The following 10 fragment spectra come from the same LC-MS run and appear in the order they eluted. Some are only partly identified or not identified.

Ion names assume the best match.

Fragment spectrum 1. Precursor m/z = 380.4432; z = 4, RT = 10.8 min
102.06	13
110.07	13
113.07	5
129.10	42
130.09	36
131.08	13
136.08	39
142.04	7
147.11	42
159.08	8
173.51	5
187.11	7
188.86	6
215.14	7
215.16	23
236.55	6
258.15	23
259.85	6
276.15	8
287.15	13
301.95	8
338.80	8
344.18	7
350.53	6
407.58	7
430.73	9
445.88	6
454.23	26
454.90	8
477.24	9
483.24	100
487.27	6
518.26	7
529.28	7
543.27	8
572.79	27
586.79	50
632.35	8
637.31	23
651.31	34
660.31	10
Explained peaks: none
Putative IDs: no reliable match

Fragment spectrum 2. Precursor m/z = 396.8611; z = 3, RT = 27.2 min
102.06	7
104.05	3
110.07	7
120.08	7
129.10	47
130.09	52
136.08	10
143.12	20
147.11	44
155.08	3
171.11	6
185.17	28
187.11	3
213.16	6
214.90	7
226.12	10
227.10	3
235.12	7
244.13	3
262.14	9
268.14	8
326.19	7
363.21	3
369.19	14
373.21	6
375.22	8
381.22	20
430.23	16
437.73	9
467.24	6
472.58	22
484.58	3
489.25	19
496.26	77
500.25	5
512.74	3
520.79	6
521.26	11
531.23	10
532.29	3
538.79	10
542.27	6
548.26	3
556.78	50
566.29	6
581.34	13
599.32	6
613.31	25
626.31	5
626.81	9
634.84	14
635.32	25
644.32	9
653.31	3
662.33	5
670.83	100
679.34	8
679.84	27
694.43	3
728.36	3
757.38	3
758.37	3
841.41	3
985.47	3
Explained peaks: 102.06 immonium E | 129.10 y1-H2O | 130.09 y1-NH3 | 147.11 y1 | 187.11 y3^2 | 369.19 b3 | 373.21 y3 | 430.23 y4
Putative IDs:
1. DPRSSCLGPEK | 55%
2. another sequence or form | 45%

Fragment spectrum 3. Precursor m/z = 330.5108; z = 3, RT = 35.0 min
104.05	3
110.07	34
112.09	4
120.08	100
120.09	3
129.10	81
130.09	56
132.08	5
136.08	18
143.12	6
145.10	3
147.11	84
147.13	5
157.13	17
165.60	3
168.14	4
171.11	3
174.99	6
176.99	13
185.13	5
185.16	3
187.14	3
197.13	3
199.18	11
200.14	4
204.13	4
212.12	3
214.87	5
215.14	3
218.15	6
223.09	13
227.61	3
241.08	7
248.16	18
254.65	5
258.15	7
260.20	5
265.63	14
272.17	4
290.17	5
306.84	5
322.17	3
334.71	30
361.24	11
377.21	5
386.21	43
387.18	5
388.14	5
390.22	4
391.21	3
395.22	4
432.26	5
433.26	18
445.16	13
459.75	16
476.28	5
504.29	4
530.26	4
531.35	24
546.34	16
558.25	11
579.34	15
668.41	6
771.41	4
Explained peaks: none
Putative IDs: none found

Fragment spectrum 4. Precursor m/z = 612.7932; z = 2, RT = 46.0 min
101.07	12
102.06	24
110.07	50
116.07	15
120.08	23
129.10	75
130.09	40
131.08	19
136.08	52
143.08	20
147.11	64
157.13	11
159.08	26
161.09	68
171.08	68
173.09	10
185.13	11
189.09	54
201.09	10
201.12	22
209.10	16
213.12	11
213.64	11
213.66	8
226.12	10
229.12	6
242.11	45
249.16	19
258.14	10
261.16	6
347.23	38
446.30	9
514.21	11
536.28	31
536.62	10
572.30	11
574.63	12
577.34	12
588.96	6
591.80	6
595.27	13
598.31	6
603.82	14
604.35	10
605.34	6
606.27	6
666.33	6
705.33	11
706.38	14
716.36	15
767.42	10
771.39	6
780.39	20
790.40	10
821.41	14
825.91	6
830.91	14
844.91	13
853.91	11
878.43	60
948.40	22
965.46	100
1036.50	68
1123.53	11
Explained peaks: none
Putative IDs: unknown

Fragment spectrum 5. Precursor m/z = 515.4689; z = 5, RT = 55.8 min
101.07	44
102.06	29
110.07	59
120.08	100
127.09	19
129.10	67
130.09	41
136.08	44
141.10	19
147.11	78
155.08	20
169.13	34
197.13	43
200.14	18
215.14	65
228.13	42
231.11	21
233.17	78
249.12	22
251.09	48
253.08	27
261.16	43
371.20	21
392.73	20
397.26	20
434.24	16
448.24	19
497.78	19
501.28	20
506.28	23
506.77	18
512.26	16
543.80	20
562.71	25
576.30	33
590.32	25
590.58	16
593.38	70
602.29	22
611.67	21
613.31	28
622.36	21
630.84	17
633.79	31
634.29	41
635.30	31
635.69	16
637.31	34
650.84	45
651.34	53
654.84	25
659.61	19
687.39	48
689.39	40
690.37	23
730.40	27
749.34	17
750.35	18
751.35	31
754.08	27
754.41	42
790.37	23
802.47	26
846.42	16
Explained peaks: 101.07 immonium Q | 110.07 immonium H | 120.08 immonium F | 129.10 y1-H2O | 130.09 y1-NH3 | 147.11 y1 | 169.13 a2 | 197.13 b2 | 371.20 y3 | 497.78 b10^2 | 654.84 y11^2
Putative IDs:
1. VPAGTRAVNQPCAPDHFIQTVSHK | 85%
2. another sequence or form | 15%

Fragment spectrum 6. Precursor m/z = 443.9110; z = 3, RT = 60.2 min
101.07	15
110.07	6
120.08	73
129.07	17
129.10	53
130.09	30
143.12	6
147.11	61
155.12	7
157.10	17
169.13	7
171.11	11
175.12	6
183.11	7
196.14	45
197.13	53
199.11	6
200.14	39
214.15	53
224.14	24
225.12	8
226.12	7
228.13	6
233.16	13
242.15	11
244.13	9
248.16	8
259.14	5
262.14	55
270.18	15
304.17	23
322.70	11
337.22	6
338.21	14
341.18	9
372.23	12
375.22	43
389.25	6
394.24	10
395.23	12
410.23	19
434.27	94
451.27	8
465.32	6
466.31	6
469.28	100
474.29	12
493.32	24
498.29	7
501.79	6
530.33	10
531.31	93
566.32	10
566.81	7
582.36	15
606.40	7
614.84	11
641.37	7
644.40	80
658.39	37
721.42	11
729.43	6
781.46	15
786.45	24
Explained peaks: 129.10 y1-H2O | 130.09 y1-NH3 | 147.11 y1 | 171.11 a2 | 199.11 b2 | 248.16 y2 | 410.23 y10^3 | 501.79 y8^2 | 566.32 y9^2 | 614.84 y10^2
Putative IDs:
1. TPEDARWILTK | 80%
2. another sequence or form | 20%
Apparently also in the isolation window: VGFLPPAGK, charge 2, m/z 443.27; its peaks: 157.10 b2 | 304.17 b3 | 372.23 y4 | 469.28 y5 | 582.36 y6 | 729.43 y7 | 786.45 y8

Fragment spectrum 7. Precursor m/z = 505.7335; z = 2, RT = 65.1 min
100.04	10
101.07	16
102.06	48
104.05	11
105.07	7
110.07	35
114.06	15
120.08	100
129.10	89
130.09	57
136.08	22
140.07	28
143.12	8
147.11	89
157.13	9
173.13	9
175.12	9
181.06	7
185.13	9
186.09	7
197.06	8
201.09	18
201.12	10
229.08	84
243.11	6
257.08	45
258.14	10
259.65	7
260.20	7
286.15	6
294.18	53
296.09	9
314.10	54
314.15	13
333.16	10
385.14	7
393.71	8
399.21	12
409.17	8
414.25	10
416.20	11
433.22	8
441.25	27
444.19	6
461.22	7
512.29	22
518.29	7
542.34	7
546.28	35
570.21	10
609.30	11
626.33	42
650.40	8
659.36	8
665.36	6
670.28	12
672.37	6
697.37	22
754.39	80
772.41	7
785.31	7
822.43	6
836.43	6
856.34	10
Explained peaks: none
Putative IDs: unknown

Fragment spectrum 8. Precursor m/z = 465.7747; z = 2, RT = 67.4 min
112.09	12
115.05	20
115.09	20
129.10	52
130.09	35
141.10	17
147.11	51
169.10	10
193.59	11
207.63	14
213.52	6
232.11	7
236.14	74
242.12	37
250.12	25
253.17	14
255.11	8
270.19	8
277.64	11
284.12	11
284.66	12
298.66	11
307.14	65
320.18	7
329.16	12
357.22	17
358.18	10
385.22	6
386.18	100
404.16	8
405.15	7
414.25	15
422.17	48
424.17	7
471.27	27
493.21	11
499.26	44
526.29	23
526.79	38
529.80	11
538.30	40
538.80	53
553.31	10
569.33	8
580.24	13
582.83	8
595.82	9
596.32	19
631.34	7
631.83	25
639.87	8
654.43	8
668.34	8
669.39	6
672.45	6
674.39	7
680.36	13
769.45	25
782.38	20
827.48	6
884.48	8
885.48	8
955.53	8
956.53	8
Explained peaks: none
Putative IDs: none found
A peptide near this m/z would explain some peaks: GGDRIPADLRIISANGCK, charge 4, m/z 464.75; its peaks: 115.05 b2 | 147.11 y1 | 250.12 y2 | 307.14 y3 | 386.18 b4 | 499.26 b5 | 596.32 b6 | 782.38 b8

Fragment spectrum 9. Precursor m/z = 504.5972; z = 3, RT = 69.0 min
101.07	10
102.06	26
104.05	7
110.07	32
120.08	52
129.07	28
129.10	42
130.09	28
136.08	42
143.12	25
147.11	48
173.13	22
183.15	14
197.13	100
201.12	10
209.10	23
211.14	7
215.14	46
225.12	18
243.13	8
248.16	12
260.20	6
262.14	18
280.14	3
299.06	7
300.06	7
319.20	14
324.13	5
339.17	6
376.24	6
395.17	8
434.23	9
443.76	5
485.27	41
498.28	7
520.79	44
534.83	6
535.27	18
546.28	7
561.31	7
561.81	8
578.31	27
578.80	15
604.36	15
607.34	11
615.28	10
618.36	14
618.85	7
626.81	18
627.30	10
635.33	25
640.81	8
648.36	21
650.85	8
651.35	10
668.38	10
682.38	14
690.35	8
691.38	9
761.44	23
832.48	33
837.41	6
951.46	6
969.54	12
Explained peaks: none
Putative IDs: none found

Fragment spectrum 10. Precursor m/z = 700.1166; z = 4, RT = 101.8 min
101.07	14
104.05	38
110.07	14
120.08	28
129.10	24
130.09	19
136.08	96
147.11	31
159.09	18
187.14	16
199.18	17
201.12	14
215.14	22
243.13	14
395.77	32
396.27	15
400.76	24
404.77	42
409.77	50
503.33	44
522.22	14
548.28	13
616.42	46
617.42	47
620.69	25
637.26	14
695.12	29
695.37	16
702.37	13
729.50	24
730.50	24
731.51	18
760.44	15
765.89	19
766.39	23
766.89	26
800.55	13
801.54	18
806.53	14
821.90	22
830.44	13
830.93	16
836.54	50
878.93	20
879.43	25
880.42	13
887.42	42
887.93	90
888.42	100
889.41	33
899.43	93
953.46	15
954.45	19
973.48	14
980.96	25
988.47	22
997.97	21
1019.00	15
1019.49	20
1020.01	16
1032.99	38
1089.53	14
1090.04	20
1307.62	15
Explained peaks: none
Putative IDs: no confident match

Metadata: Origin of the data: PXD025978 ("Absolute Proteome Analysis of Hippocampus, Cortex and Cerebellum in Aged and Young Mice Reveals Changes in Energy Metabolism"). In terms of species, the sample is from Mus musculus. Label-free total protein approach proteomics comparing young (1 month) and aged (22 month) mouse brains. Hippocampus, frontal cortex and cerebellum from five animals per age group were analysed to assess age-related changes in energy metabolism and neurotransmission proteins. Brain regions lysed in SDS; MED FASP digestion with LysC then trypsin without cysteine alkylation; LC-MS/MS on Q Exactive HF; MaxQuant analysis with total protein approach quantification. Protease for the digest: trypsin. Fragmentation by HCD; spectra measured on Q Exactive HF.